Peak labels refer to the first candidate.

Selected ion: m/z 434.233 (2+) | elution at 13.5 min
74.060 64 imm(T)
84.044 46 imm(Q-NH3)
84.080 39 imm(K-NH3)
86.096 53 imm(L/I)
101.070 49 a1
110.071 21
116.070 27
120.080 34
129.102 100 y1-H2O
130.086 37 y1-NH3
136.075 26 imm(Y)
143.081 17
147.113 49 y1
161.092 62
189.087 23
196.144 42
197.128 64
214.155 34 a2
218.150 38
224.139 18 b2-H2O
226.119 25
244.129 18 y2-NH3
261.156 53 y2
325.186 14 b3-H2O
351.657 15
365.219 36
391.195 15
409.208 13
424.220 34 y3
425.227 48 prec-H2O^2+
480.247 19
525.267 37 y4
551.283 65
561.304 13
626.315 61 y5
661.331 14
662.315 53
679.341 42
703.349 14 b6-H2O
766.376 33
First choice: QLTTYNK [99%]
Modified residues: none | Elemental formula: C38H62N10O13 | Theoretical neutral mass: 866.4498 Da | Share of listed intensity explained: 54% | Bond coverage: 5 of 6 | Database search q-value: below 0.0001 | From protein: Ubiquitin, putative (TGME49_248460, A0A125YL83) | Species: Toxoplasma gondii | Observed mass: 866.451 Da | Order not shown by the fragments: Q1-L2

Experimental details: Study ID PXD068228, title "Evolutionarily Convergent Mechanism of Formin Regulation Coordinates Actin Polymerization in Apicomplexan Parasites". Sample: Toxoplasma gondii ME49. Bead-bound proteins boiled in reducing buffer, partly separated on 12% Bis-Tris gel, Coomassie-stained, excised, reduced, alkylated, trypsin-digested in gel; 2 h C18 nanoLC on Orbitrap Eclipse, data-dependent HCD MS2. Sample conditions: strain: ME49; extract: in-gel tryptic digest. Cleavage enzyme: trypsin. The peptides were measured on Orbitrap Eclipse.